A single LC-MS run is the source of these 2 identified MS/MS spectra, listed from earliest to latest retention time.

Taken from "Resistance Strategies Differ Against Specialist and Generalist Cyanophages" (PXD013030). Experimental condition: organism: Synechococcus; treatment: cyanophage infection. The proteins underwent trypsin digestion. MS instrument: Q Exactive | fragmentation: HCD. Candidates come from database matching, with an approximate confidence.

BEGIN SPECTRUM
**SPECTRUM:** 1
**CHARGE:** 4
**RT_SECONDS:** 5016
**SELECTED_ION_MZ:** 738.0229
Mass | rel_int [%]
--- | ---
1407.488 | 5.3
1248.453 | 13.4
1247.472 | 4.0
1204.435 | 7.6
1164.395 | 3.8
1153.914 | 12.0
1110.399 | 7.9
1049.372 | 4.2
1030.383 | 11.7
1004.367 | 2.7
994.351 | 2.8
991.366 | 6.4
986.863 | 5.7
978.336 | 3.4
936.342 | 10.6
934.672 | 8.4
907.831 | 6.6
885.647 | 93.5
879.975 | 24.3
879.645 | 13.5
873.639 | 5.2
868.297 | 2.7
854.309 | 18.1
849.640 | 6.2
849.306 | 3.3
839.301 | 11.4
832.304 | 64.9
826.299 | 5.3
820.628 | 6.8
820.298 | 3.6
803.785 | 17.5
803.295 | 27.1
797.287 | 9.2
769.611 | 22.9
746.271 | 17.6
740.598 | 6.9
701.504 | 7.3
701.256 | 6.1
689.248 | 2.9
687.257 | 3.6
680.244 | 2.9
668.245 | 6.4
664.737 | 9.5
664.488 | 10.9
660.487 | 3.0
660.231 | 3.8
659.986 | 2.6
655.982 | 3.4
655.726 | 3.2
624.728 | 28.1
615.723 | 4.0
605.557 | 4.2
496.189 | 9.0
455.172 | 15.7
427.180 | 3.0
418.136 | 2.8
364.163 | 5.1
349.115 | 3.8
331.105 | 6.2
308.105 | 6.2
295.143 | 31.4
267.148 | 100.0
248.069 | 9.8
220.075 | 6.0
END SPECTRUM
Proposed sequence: FFC(+57.02)STSC(+57.02)STGHAN(+0.98)NEPC(+57.02)HGEGSC(+57.02)GC(+57.02)K 90%; alternatively FFC(+57.02)STSC(+57.02)STGHANN(+0.98)EPC(+57.02)HGEGSC(+57.02)GC(+57.02)K 5%
The doubt is over which residue is modified.
Modifications: carbamidomethylation on C3, carbamidomethylation on C7, deamidation on N13, carbamidomethylation on C17, carbamidomethylation on C23 and carbamidomethylation on C25; Formula: C115H169N37O45S5; Precursor error: -1.8 ppm; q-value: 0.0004; Neutral mass: 2948.062 Da; Residues whose order the peaks leave open: P16-C17, G21-C23, G24-K26
Assigned peaks for the first candidate:
220.075  C(+57.02)S-CO internal
248.069  C(+57.02)S internal
267.148  a2
295.143  b2
308.105  FC(+57.02) internal
331.105  C(+57.02)ST-H2O internal
349.115  C(+57.02)ST internal
364.163  y3
427.180  a3
455.172  b3
496.189  y9^2
605.557  y16^3
615.723  y11-H2O^2
624.728  y11^2
664.488  y24^4
664.737  y24^4 iso1
668.245  y6
680.244  y12-H2O^2
687.257  y19^3
689.248  y12^2
701.256  y25^4
701.504  y25^4 iso1
740.598  y20^3
746.271  y13^2
769.611  y21^3
797.287  y7
803.295  y22^3
803.785  y14^2
832.304  y23^3
839.301  y15^2
854.309  y8
885.647  y24^3
907.831  y16^2
934.672  y25^3
936.342  y17^2
986.863  y18^2
991.366  y9
1030.383  y19^2
1110.399  y20^2
1153.914  y21^2
1204.435  y22^2
1248.453  y11

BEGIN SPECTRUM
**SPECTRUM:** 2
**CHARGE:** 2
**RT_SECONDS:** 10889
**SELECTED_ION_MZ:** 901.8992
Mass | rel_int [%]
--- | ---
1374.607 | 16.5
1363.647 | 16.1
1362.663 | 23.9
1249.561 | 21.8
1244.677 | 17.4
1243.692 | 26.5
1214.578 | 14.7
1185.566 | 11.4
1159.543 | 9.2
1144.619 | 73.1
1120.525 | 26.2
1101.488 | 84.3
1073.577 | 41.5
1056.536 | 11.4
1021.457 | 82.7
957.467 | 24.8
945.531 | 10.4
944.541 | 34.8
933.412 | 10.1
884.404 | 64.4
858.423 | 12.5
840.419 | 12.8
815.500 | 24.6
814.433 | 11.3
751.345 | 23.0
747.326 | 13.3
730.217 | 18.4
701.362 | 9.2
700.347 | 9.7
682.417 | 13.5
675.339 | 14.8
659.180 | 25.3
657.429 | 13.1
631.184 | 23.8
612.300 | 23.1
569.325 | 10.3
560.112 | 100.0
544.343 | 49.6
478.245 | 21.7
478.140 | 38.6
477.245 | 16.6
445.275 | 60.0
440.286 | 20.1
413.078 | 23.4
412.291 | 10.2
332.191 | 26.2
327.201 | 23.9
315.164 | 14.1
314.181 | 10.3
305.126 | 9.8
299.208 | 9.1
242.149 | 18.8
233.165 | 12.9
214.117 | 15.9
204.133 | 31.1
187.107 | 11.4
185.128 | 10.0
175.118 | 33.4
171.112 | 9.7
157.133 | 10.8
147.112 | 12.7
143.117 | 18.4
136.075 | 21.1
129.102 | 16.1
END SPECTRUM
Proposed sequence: C(+57.02)TC(+47.98)M(+15.99)VAEESAIVLQGK 85%; alternatively none of these 15%
Modifications: carbamidomethylation on C1, trioxidation on C3 and oxidation on M4; Formula: C71H123N19O29S3; Precursor error: -3.2 ppm; Neutral mass: 1801.784 Da; Residues whose order the peaks leave open: C1-C3, S9-A10
Assigned peaks:
129.102  y1-H2O
147.112  y1
187.107  y2-NH3
204.133  y2
314.181  y3-H2O
315.164  y3-NH3
332.191  y3
413.078  b3
445.275  y4
544.343  y5
560.112  b4
631.184  a5
657.429  y6
659.180  b5
730.217  b6
815.500  y8
944.541  y9
1073.577  y10
1144.619  y11
1243.692  y12